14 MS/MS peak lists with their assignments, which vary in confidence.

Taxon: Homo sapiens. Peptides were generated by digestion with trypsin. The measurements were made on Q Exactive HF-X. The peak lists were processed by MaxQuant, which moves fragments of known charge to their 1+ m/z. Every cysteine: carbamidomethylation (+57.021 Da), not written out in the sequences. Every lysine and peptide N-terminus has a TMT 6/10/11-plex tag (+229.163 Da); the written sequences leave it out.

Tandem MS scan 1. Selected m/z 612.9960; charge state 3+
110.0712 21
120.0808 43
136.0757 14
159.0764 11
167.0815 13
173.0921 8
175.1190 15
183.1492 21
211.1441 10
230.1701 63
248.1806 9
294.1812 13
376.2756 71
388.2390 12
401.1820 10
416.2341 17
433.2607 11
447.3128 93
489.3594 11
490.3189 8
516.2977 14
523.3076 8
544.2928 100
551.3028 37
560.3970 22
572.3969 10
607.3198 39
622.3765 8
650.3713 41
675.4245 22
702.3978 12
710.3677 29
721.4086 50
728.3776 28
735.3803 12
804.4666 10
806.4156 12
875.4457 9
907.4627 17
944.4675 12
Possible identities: {"DAQPSFSAEDIAK": "99%"}
Cleavages seen: 9 of 12
Organism: Homo sapiens
Annotation:
110.0712 21 none
120.0808 43 imm. F
136.0757 14 none
159.0764 11 internal SA
167.0815 13 none
173.0921 8 none
175.1190 15 none
183.1492 21 none
211.1441 10 none
230.1701 63 intact tag
248.1806 9 none
294.1812 13 none
376.2756 71 y1
388.2390 12 a2
401.1820 10 none
416.2341 17 b2
433.2607 11 none
447.3128 93 y2
489.3594 11 none
490.3189 8 none
516.2977 14 a3
523.3076 8 none
544.2928 100 b3
551.3028 37 none
560.3970 22 y3
572.3969 10 none
607.3198 39 precursor-NH3+++
622.3765 8 none
650.3713 41 none
675.4245 22 y4
702.3978 12 none
710.3677 29 b5-H2O
721.4086 50 none
728.3776 28 b5
735.3803 12 none
804.4666 10 y5
806.4156 12 none
875.4457 9 b6
907.4627 17 none
944.4675 12 b7-H2O

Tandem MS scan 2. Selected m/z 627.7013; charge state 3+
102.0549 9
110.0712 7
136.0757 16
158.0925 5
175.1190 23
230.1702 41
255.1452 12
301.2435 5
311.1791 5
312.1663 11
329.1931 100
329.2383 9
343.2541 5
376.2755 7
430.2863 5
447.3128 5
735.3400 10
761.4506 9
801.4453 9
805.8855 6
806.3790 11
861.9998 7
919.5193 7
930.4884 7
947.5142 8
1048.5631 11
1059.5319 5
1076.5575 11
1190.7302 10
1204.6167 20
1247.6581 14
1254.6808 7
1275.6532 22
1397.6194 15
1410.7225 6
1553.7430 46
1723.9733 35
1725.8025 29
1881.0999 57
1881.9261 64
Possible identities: {"VISMEKGGNMK": "90%"}
Cleavages seen: 3 of 10
Annotation:
102.0549 9 imm. E
110.0712 7 none
136.0757 16 none
158.0925 5 none
175.1190 23 none
230.1702 41 intact tag
255.1452 12 none
301.2435 5 a1
311.1791 5 y3++
312.1663 11 none
329.1931 100 none
329.2383 9 b1
343.2541 5 none
376.2755 7 y1
430.2863 5 none
447.3128 5 none
735.3400 10 none
761.4506 9 none
801.4453 9 none
805.8855 6 none
806.3790 11 none
861.9998 7 none
919.5193 7 none
930.4884 7 none
947.5142 8 none
1048.5631 11 none
1059.5319 5 none
1076.5575 11 none
1190.7302 10 none
1204.6167 20 none
1247.6581 14 none
1254.6808 7 none
1275.6532 22 none
1397.6194 15 none
1410.7225 6 none
1553.7430 46 none
1723.9733 35 none
1725.8025 29 none
1881.0999 57 precursor
1881.9261 64 none

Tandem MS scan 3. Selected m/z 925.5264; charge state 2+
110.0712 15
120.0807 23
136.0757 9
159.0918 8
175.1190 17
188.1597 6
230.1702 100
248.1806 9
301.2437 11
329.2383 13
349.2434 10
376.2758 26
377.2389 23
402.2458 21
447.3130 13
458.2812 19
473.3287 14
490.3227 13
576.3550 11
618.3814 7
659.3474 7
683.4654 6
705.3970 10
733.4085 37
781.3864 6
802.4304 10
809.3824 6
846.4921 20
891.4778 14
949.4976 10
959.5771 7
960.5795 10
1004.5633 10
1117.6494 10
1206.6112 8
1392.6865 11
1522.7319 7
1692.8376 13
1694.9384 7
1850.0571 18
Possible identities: {"FLQDILWEEAK": "99%"}
Cleavages seen: 10 of 10
Organism: Homo sapiens
Annotation:
110.0712 15 none
120.0807 23 imm. F
136.0757 9 none
159.0918 8 imm. W
175.1190 17 none
188.1597 6 none
230.1702 100 intact tag
248.1806 9 none
301.2437 11 none
329.2383 13 none
349.2434 10 a1
376.2758 26 y1
377.2389 23 b1
402.2458 21 none
447.3130 13 y2
458.2812 19 none
473.3287 14 none
490.3227 13 b2
576.3550 11 y3
618.3814 7 b3
659.3474 7 none
683.4654 6 none
705.3970 10 y4
733.4085 37 b4
781.3864 6 none
802.4304 10 none
809.3824 6 none
846.4921 20 b5
891.4778 14 y5
949.4976 10 none
959.5771 7 b6
960.5795 10 none
1004.5633 10 y6
1117.6494 10 y7
1206.6112 8 none
1392.6865 11 none
1522.7319 7 none
1692.8376 13 none
1694.9384 7 none
1850.0571 18 precursor

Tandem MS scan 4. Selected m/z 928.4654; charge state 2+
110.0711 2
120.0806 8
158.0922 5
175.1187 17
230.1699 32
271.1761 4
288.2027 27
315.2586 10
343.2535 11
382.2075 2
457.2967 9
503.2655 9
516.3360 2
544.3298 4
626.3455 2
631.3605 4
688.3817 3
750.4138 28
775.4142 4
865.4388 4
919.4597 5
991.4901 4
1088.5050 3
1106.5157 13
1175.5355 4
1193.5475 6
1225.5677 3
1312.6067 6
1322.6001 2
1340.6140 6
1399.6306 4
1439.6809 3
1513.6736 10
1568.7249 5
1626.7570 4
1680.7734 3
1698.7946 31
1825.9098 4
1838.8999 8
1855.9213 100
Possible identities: {"LNSSGSSEDSFVEIR": "99%"}
Cleavages seen: 13 of 14
Organism: Homo sapiens
Annotation:
110.0711 2 none
120.0806 8 imm. F
158.0922 5 y1-NH3
175.1187 17 y1
230.1699 32 intact tag
271.1761 4 y2-NH3
288.2027 27 y2
315.2586 10 a1
343.2535 11 b1
382.2075 2 none
457.2967 9 b2
503.2655 9 none
516.3360 2 a3
544.3298 4 b3
626.3455 2 none
631.3605 4 b4
688.3817 3 b5
750.4138 28 y6
775.4142 4 b6
865.4388 4 y7
919.4597 5 precursor-H2O++
991.4901 4 b8
1088.5050 3 b9-H2O
1106.5157 13 b9
1175.5355 4 b10-H2O
1193.5475 6 b10
1225.5677 3 y11
1312.6067 6 y12
1322.6001 2 b11-H2O
1340.6140 6 b11
1399.6306 4 y13
1439.6809 3 b12
1513.6736 10 y14
1568.7249 5 b13
1626.7570 4 none
1680.7734 3 none
1698.7946 31 none
1825.9098 4 none
1838.8999 8 none
1855.9213 100 precursor

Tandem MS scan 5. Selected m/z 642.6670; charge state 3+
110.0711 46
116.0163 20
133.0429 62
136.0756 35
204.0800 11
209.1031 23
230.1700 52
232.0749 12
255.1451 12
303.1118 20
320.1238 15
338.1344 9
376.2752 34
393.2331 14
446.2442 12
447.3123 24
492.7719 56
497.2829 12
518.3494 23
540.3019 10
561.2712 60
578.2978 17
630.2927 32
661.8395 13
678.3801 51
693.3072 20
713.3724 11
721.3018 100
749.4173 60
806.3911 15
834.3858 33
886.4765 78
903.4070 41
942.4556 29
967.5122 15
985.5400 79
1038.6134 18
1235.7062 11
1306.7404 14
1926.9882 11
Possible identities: {"YFTWDPSRFPQPR": "90%"}
Cleavages seen: 4 of 12
Organism: Homo sapiens
Annotation:
110.0711 46 none
116.0163 20 none
133.0429 62 none
136.0756 35 imm. Y
204.0800 11 none
209.1031 23 none
230.1700 52 intact tag
232.0749 12 none
255.1451 12 y2-NH3
303.1118 20 none
320.1238 15 none
338.1344 9 none
376.2752 34 none
393.2331 14 b1
446.2442 12 none
447.3123 24 none
492.7719 56 y8++
497.2829 12 y4
518.3494 23 none
540.3019 10 b2
561.2712 60 none
578.2978 17 none
630.2927 32 none
661.8395 13 none
678.3801 51 none
693.3072 20 none
713.3724 11 none
721.3018 100 none
749.4173 60 none
806.3911 15 none
834.3858 33 none
886.4765 78 none
903.4070 41 none
942.4556 29 b5
967.5122 15 y8-NH3
985.5400 79 none
1038.6134 18 none
1235.7062 11 none
1306.7404 14 none
1926.9882 11 none

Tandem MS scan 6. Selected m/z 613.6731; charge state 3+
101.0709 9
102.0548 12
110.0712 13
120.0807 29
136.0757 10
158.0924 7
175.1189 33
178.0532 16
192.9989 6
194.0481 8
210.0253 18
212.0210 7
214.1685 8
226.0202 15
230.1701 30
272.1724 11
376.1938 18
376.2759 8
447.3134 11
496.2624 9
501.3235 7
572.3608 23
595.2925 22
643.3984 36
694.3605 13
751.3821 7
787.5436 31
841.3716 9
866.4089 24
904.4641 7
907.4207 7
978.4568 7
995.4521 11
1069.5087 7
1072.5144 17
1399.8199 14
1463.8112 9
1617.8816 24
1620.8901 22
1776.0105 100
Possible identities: {"DKIM[Oxidation]ATTIDNSR": "60%", "another sequence or form": "40%"}
Annotation:
101.0709 9 none
102.0548 12 none
110.0712 13 none
120.0807 29 none
136.0757 10 none
158.0924 7 y1-NH3
175.1189 33 y1
178.0532 16 none
192.9989 6 none
194.0481 8 none
210.0253 18 none
212.0210 7 none
214.1685 8 none
226.0202 15 none
230.1701 30 intact tag
272.1724 11 none
376.1938 18 y3
376.2759 8 none
447.3134 11 none
496.2624 9 none
501.3235 7 none
572.3608 23 none
595.2925 22 none
643.3984 36 none
694.3605 13 none
751.3821 7 none
787.5436 31 a3
841.3716 9 none
866.4089 24 none
904.4641 7 none
907.4207 7 none
978.4568 7 none
995.4521 11 none
1069.5087 7 none
1072.5144 17 none
1399.8199 14 b9-CH4SO
1463.8112 9 b9
1617.8816 24 none
1620.8901 22 none
1776.0105 100 none

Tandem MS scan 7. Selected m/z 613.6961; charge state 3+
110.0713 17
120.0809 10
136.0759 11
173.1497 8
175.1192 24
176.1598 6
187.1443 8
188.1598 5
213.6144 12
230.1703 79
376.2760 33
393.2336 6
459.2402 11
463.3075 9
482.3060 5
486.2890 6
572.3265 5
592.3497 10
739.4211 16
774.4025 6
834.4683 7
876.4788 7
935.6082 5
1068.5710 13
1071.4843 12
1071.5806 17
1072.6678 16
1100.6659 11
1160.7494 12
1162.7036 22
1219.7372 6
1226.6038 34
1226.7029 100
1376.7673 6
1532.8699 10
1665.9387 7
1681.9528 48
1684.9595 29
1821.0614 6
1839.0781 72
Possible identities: {"TFKQHFESK": "99%"}
Cleavages seen: 5 of 8
Organism: Homo sapiens
Annotation:
110.0713 17 imm. H
120.0809 10 imm. F
136.0759 11 none
173.1497 8 none
175.1192 24 none
176.1598 6 none
187.1443 8 none
188.1598 5 none
213.6144 12 none
230.1703 79 intact tag
376.2760 33 y1
393.2336 6 none
459.2402 11 none
463.3075 9 y2
482.3060 5 b4++
486.2890 6 none
572.3265 5 none
592.3497 10 y3
739.4211 16 y4
774.4025 6 none
834.4683 7 none
876.4788 7 y5
935.6082 5 none
1068.5710 13 none
1071.4843 12 none
1071.5806 17 none
1072.6678 16 a5
1100.6659 11 b5
1160.7494 12 none
1162.7036 22 none
1219.7372 6 none
1226.6038 34 none
1226.7029 100 none
1376.7673 6 b7
1532.8699 10 none
1665.9387 7 none
1681.9528 48 none
1684.9595 29 none
1821.0614 6 none
1839.0781 72 precursor

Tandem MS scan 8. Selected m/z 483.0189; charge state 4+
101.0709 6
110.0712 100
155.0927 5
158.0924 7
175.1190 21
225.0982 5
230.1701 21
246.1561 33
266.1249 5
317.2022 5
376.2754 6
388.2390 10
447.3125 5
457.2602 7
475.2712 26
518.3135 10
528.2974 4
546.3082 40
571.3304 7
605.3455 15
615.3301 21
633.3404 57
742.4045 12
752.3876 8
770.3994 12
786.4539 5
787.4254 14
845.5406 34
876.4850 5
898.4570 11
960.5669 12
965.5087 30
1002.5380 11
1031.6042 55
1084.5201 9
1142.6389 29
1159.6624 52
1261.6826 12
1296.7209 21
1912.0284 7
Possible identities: {"SASASHQADIKEAR": "99%"}
Cleavages seen: 11 of 13
Organism: Homo sapiens
Annotation:
101.0709 6 imm. Q
110.0712 100 imm. H
155.0927 5 none
158.0924 7 y1-NH3
175.1190 21 y1
225.0982 5 internal SH
230.1701 21 intact tag
246.1561 33 y2
266.1249 5 internal HQ
317.2022 5 b1
376.2754 6 none
388.2390 10 b2
447.3125 5 none
457.2602 7 b3-H2O
475.2712 26 b3
518.3135 10 a4
528.2974 4 b4-H2O
546.3082 40 b4
571.3304 7 y8-H2O++
605.3455 15 a5
615.3301 21 b5-H2O
633.3404 57 b5
742.4045 12 a6
752.3876 8 b6-H2O
770.3994 12 b6
786.4539 5 none
787.4254 14 none
845.5406 34 y5
876.4850 5 none
898.4570 11 b7
960.5669 12 y6
965.5087 30 none
1002.5380 11 none
1031.6042 55 y7
1084.5201 9 b9
1142.6389 29 y8-NH3
1159.6624 52 y8
1261.6826 12 none
1296.7209 21 y9
1912.0284 7 none

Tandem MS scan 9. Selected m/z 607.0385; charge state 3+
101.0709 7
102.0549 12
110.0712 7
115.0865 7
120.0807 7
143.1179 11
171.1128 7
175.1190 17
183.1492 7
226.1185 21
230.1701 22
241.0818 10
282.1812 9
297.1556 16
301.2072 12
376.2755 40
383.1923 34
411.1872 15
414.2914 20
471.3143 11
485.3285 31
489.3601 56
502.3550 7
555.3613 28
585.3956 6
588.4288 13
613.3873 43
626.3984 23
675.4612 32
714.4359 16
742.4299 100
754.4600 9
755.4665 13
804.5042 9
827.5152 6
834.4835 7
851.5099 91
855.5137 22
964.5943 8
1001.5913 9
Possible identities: {"ALAQEILPQAPIAVR": "99%"}
Cleavages seen: 11 of 14
Organism: Homo sapiens
Annotation:
101.0709 7 imm. Q
102.0549 12 imm. E
110.0712 7 none
115.0865 7 none
120.0807 7 none
143.1179 11 internal AV-CO
171.1128 7 internal AV
175.1190 17 y1
183.1492 7 none
226.1185 21 internal PQ
230.1701 22 intact tag
241.0818 10 none
282.1812 9 internal API
297.1556 16 internal PQA
301.2072 12 b1
376.2755 40 none
383.1923 34 none
411.1872 15 none
414.2914 20 b2
471.3143 11 none
485.3285 31 b3
489.3601 56 none
502.3550 7 none
555.3613 28 y5
585.3956 6 a4
588.4288 13 none
613.3873 43 b4
626.3984 23 y6
675.4612 32 none
714.4359 16 a5
742.4299 100 b5
754.4600 9 y7
755.4665 13 none
804.5042 9 none
827.5152 6 a6
834.4835 7 y8-NH3
851.5099 91 y8
855.5137 22 b6
964.5943 8 y9
1001.5913 9 none

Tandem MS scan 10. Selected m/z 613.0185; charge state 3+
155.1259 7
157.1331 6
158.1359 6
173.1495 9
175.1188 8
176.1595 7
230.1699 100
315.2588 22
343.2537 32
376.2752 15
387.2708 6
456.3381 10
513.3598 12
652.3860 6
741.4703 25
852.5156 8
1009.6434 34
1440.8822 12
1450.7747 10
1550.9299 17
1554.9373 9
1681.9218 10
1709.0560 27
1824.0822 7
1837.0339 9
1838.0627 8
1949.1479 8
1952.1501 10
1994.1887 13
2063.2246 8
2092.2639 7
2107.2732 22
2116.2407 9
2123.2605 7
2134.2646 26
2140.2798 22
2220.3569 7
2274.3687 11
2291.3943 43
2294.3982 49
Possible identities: {"MFDKNLQDLVR": "60%", "another sequence or form": "40%"}
Annotation:
155.1259 7 none
157.1331 6 none
158.1359 6 none
173.1495 9 none
175.1188 8 y1
176.1595 7 none
230.1699 100 intact tag
315.2588 22 none
343.2537 32 none
376.2752 15 none
387.2708 6 y3
456.3381 10 none
513.3598 12 none
652.3860 6 none
741.4703 25 none
852.5156 8 none
1009.6434 34 none
1440.8822 12 none
1450.7747 10 b8
1550.9299 17 none
1554.9373 9 none
1681.9218 10 none
1709.0560 27 none
1824.0822 7 none
1837.0339 9 precursor
1838.0627 8 none
1949.1479 8 none
1952.1501 10 none
1994.1887 13 none
2063.2246 8 none
2092.2639 7 none
2107.2732 22 none
2116.2407 9 none
2123.2605 7 none
2134.2646 26 none
2140.2798 22 none
2220.3569 7 none
2274.3687 11 none
2291.3943 43 none
2294.3982 49 none

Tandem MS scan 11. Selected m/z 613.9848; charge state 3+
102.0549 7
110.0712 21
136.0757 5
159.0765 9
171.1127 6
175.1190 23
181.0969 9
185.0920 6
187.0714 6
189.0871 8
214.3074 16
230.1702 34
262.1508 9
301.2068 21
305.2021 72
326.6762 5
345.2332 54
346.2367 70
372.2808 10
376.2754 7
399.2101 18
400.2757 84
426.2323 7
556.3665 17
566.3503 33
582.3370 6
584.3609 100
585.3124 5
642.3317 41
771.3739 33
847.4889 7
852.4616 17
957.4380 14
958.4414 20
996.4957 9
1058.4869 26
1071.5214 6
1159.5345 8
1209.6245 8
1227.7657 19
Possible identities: {"AVPSPTTGEEGSVHSR": "99%"}
Cleavages seen: 12 of 15
Organism: Homo sapiens
Annotation:
102.0549 7 imm. E
110.0712 21 imm. H
136.0757 5 none
159.0765 9 internal TG
171.1127 6 none
175.1190 23 y1
181.0969 9 none
185.0920 6 internal PS
187.0714 6 internal GE
189.0871 8 none
214.3074 16 none
230.1702 34 intact tag
262.1508 9 y2
301.2068 21 b1
305.2021 72 none
326.6762 5 none
345.2332 54 none
346.2367 70 none
372.2808 10 a2
376.2754 7 none
399.2101 18 y3
400.2757 84 b2
426.2323 7 none
556.3665 17 a4
566.3503 33 b4-H2O
582.3370 6 none
584.3609 100 b4
585.3124 5 y5
642.3317 41 y6
771.3739 33 y7
847.4889 7 none
852.4616 17 none
957.4380 14 y9
958.4414 20 none
996.4957 9 none
1058.4869 26 y10
1071.5214 6 none
1159.5345 8 y11
1209.6245 8 none
1227.7657 19 none

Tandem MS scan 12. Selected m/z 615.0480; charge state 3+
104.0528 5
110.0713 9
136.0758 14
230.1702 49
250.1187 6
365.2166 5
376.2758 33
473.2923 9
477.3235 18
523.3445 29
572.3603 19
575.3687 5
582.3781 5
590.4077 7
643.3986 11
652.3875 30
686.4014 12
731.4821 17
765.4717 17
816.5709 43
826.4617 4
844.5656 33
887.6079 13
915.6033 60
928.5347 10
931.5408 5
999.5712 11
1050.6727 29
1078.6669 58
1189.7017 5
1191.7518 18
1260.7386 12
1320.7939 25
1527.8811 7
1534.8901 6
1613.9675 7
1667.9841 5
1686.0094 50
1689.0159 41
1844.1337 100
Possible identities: {"SKGIAYIEFK": "99%"}
Cleavages seen: 7 of 9
Organism: Homo sapiens
Annotation:
104.0528 5 none
110.0713 9 none
136.0758 14 imm. Y
230.1702 49 intact tag
250.1187 6 none
365.2166 5 none
376.2758 33 y1
473.2923 9 none
477.3235 18 none
523.3445 29 y2
572.3603 19 none
575.3687 5 none
582.3781 5 none
590.4077 7 none
643.3986 11 none
652.3875 30 y3
686.4014 12 none
731.4821 17 b3
765.4717 17 y4
816.5709 43 a4
826.4617 4 none
844.5656 33 b4
887.6079 13 a5
915.6033 60 b5
928.5347 10 y5
931.5408 5 none
999.5712 11 y6
1050.6727 29 a6
1078.6669 58 b6
1189.7017 5 none
1191.7518 18 b7
1260.7386 12 none
1320.7939 25 b8
1527.8811 7 none
1534.8901 6 none
1613.9675 7 none
1667.9841 5 none
1686.0094 50 none
1689.0159 41 none
1844.1337 100 none

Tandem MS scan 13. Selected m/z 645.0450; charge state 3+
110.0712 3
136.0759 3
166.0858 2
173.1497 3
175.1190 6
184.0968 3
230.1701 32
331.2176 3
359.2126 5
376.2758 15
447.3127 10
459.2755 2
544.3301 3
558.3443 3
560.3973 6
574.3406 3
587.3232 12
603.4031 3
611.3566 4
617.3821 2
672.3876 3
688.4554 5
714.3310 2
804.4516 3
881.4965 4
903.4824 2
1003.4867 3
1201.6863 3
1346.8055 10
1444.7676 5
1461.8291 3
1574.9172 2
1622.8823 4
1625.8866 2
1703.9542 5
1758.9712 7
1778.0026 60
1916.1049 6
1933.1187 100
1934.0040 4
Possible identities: {"ELDQKEENIK": "99%"}
Cleavages seen: 7 of 9
Organism: Homo sapiens
Annotation:
110.0712 3 none
136.0759 3 none
166.0858 2 none
173.1497 3 none
175.1190 6 none
184.0968 3 none
230.1701 32 intact tag
331.2176 3 a1
359.2126 5 b1
376.2758 15 y1
447.3127 10 none
459.2755 2 none
544.3301 3 none
558.3443 3 none
560.3973 6 none
574.3406 3 none
587.3232 12 b3
603.4031 3 y3
611.3566 4 none
617.3821 2 none
672.3876 3 none
688.4554 5 none
714.3310 2 none
804.4516 3 none
881.4965 4 none
903.4824 2 none
1003.4867 3 none
1201.6863 3 b6
1346.8055 10 y7
1444.7676 5 b8
1461.8291 3 y8
1574.9172 2 y9
1622.8823 4 none
1625.8866 2 none
1703.9542 5 none
1758.9712 7 none
1778.0026 60 none
1916.1049 6 none
1933.1187 100 precursor
1934.0040 4 none

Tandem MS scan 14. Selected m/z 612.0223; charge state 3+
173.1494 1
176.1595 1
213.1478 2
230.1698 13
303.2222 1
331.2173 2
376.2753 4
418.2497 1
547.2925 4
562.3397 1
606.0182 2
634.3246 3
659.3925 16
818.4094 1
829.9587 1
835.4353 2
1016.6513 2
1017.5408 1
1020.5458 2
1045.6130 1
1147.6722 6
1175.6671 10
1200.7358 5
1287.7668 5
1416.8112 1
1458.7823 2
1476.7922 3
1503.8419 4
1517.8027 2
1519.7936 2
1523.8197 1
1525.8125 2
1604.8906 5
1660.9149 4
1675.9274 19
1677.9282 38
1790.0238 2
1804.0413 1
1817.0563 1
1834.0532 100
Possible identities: {"TSESPSKPGEK": "99%"}
Cleavages seen: 8 of 10
Organism: Homo sapiens
Annotation:
173.1494 1 none
176.1595 1 none
213.1478 2 none
230.1698 13 intact tag
303.2222 1 a1
331.2173 2 b1
376.2753 4 y1
418.2497 1 b2
547.2925 4 b3
562.3397 1 y3
606.0182 2 precursor-H2O+++
634.3246 3 b4
659.3925 16 y4
818.4094 1 b6
829.9587 1 none
835.4353 2 none
1016.6513 2 y5
1017.5408 1 none
1020.5458 2 none
1045.6130 1 none
1147.6722 6 a7
1175.6671 10 b7
1200.7358 5 y7
1287.7668 5 y8
1416.8112 1 y9
1458.7823 2 b10
1476.7922 3 none
1503.8419 4 y10
1517.8027 2 none
1519.7936 2 none
1523.8197 1 none
1525.8125 2 none
1604.8906 5 none
1660.9149 4 none
1675.9274 19 none
1677.9282 38 none
1790.0238 2 none
1804.0413 1 none
1817.0563 1 none
1834.0532 100 precursor